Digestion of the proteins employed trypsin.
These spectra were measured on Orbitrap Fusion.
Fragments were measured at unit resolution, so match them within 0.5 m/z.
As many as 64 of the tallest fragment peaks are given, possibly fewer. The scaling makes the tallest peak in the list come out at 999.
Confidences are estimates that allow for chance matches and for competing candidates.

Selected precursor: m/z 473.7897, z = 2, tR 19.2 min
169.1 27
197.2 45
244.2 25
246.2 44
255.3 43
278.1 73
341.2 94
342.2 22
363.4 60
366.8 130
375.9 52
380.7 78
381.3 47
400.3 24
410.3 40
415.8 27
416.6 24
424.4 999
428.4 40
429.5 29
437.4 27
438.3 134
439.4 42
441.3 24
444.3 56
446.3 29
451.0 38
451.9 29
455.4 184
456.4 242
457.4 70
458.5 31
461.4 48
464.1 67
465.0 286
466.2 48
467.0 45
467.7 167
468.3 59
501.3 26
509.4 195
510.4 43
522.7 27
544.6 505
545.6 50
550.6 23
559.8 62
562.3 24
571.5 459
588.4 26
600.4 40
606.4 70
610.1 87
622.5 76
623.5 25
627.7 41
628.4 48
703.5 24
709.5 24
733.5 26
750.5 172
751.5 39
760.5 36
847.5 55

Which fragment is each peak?
424.4 -> y8++ | 465.0 -> parent-H2O++ | 509.4 -> y5 | 750.5 -> y7 | 438.3 -> b4 | 341.2 -> y3 | 622.5 -> y6 | 606.4 -> b6 | 847.5 -> y8 | 197.2 -> b2 | 510.4 -> y5 iso1 | 439.4 -> b4 iso1 | 751.5 -> y7 iso1 | 169.1 -> a2 | 733.5 -> y7-NH3 | 588.4 -> b6-H2O | 244.2 -> y2 | 623.5 -> y6 iso1 | 703.5 -> b7

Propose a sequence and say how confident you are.
- VPQLPAPPK (confidence 99%)

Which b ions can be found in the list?
b2, b4, b6 and b7.